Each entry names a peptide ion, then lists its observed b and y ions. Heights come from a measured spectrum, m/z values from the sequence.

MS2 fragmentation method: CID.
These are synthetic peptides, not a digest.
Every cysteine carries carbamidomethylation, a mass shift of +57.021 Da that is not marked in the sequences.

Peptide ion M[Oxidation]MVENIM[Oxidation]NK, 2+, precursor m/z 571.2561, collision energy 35
261.156:10 y2+
279.083:25 b2+
318.163:3 y5++
378.152:14 b3+
382.684:3 y6++
408.191:25 y3+
432.218:1 y7++
497.738:4 y8++
507.194:20 b4+
521.275:11 y4+
621.237:6 b5+
635.318:23 y5+
734.321:15 b6+
764.361:42 y6+
863.429:100 y7+
881.357:14 b7+
994.470:3 y8+
995.399:7 b8+

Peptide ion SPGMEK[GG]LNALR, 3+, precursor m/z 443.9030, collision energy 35
175.119:8 y1+
180.124:2 y3++
185.092:16 b2+
237.145:4 y4++
242.114:6 b3+
288.203:24 y2+
293.687:8 y5++
359.240:52 y3+
372.671:16 b6++
373.154:12 b4+
429.213:46 b7++
473.283:100 y4+
479.277:10 y7++
486.234:16 b8++
502.197:28 b5+
521.753:12 b9++
544.798:8 y8++
573.308:92 y9++
578.295:4 b10++
586.367:22 y5+
621.835:10 y10++
744.334:6 b6+
828.505:6 y6+
857.419:4 b7+

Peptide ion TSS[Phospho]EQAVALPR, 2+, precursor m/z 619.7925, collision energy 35
175.119:2 y1+
272.172:77 y2+
313.703:2 y6++
356.085:2 b3+
377.732:3 y7++
385.256:73 y3+
442.253:3 y8++
456.293:100 y4+
485.128:8 b4+
525.753:25 y9++
555.361:42 y5+
569.269:8 y10++
613.187:5 b5+
626.398:21 y6+
684.224:9 b6+
754.457:14 y7+
783.292:13 b7+
854.329:12 b8+
883.500:3 y8+
967.413:23 b9+
1064.466:4 b10+

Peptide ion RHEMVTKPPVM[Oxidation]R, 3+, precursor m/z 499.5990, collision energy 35
175.119:2 y1+
212.109:4 b3++
259.641:4 y4++
277.629:4 b4++
294.167:5 b2+
308.168:47 y5++
327.163:4 b5++
372.215:4 y6++
377.687:5 b6++
421.223:2 y3+
423.210:14 b3+
441.734:14 b7++
472.273:14 y8++
490.261:25 b8++
518.276:19 y4+
537.794:9 y9++
554.250:9 b4+
602.315:28 y10++
615.328:100 y5+
653.319:33 b5+
661.839:5 b11++
670.844:5 y11++
743.423:4 y6+
754.366:37 b6+
844.471:4 y7+
882.461:35 b7+

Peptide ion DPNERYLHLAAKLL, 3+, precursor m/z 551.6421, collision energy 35
245.186:1 y2+
383.253:2 y7++
444.318:2 y4+
456.173:5 b4+
513.244:100 b8++
515.355:5 y5+
569.786:4 b9++
599.377:2 y10++
605.304:3 b10++
628.439:4 y6+
640.823:4 b11++
663.898:1 y11++
704.870:6 b12++
761.412:9 b13++
888.421:2 b7+

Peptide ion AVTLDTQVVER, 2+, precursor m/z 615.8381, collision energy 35
175.119:2 y1+
272.160:14 b3+
304.162:25 y2+
315.682:1 y5++
366.206:1 y6++
385.245:15 b4+
403.230:25 y3+
423.719:1 y7++
480.261:2 y8++
500.271:12 b5+
502.298:20 y4+
530.785:100 y9++
580.320:7 y10++
601.319:9 b6+
630.357:14 y5+
729.378:7 b7+
731.405:28 y6+
828.446:23 b8+
846.432:69 y7+
927.515:17 b9+
959.516:22 y8+
1056.557:5 b10+
1060.563:26 y9+

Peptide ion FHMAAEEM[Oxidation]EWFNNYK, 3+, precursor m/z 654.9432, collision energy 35
285.135:4 b2+
310.176:8 y2+
343.169:2 y5++
408.671:2 b7++
416.175:3 b3+
424.219:9 y3+
436.208:27 y6++
482.189:28 b8++
487.212:5 b4+
500.730:4 y7++
538.262:46 y4+
546.710:53 b9++
558.249:9 b5+
574.247:21 y8++
638.769:10 y9++
639.750:100 b10++
685.330:94 y5+
687.292:23 b6+
703.290:6 y10++
713.284:41 b11++
738.809:2 y11++
770.305:14 b12++
774.327:1 y12++
816.334:16 b7+
827.327:19 b13++
839.847:2 y13++
871.410:49 y6+
908.858:22 b14++
963.370:10 b8+
1000.452:23 y7+
1092.412:18 b9+
1147.488:1 y8+
1278.492:2 b10+

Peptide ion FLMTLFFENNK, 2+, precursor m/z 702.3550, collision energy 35
261.160:19 b2+
375.199:15 y3+
392.200:6 b3+
493.248:10 b4+
504.241:21 y4+
572.279:19 y9++
606.332:33 b5+
628.821:3 y10++
651.310:44 y5+
753.400:22 b6+
798.378:100 y6+
900.469:9 b7+
911.462:25 y7+
1012.510:37 y8+
1029.511:9 b8+
1143.554:44 b9+
1256.634:1 y10+
1257.597:4 b10+

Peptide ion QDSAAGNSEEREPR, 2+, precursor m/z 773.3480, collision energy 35
272.172:19 y2+
451.720:1 y7++
508.741:2 y8++
530.221:1 b6+
557.315:9 y4+
573.245:1 b11++
608.289:1 y11++
651.805:100 y12++
686.358:6 y5+
709.319:3 y13++
731.295:2 b8+
989.381:2 b10+
1145.482:2 b11+
1274.524:19 b12+

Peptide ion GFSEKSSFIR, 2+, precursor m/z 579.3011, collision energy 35
175.119:5 y1+
205.097:4 b2+
275.137:2 b5++
288.203:3 y2+
292.129:9 b3+
369.219:8 y6++
421.172:5 b4+
433.740:2 y7++
435.271:6 y3+
477.256:68 y8++
492.245:2 b9++
522.303:23 y4+
549.267:11 b5+
550.790:16 y9++
609.336:100 y5+
636.299:6 b6+
723.331:3 b7+
737.430:51 y6+
866.473:16 y7+
870.399:3 b8+
953.505:19 y8+
983.483:7 b9+

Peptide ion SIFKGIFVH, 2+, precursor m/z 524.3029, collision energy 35
156.077:27 y1+
201.123:15 b2+
255.145:13 y2+
323.700:5 b6++
348.192:9 b3+
350.711:7 y6++
397.234:1 b7++
402.214:22 y3+
424.245:100 y7++
446.768:3 b8++
476.287:6 b4+
480.787:12 y8++
515.298:85 y4+
533.308:3 b5+
572.319:74 y5+
646.392:17 b6+
700.414:31 y6+
793.461:9 b7+
847.482:51 y7+
892.529:63 b8+